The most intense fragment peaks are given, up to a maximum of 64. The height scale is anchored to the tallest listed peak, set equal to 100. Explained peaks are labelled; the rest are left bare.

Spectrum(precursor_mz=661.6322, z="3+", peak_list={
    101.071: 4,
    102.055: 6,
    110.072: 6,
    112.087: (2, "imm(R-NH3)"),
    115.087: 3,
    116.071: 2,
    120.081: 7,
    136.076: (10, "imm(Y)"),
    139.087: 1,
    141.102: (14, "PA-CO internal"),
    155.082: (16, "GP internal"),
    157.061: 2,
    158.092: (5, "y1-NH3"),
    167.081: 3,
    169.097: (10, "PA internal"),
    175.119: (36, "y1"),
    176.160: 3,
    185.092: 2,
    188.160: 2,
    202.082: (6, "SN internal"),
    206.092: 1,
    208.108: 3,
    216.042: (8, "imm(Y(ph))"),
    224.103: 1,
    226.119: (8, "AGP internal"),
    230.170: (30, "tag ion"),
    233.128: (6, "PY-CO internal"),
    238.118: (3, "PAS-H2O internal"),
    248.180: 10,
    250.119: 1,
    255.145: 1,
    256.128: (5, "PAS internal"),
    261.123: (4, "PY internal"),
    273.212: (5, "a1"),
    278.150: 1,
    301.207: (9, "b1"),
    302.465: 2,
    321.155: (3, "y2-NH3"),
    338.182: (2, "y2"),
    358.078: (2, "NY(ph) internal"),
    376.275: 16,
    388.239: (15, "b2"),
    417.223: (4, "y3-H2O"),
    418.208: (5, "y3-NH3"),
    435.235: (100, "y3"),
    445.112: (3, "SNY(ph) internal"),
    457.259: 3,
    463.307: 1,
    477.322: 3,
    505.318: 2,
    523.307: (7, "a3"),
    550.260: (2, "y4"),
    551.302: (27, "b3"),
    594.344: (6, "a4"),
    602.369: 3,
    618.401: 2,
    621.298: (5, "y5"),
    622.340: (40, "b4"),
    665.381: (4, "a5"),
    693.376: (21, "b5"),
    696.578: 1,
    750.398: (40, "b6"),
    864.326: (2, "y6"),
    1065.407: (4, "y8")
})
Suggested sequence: (tmt)-ASYAAGPASNY(ph)ADPYR (confidence 0.60); or (tmt)-ASYAAGPAS(ph)NYADPYR (confidence 0.35)
These differ only in where the modification sits.
Protein: Catenin delta-2 (CTNND2, Q9UQB3); Location: 489-504; Protein's organism: Homo sapiens; Precursor neutral mass: 1981.875 Da

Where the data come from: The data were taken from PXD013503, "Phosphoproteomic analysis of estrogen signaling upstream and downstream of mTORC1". Organism of origin: Homo sapiens. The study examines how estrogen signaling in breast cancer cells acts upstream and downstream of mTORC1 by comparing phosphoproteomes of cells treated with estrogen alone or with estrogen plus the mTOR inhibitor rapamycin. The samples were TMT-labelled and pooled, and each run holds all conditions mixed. Conditions of this sample: strain: MCF-7; material: cells; mixed conditions: estrogen; estrogen plus rapamycin. Which instrument? Q Exactive.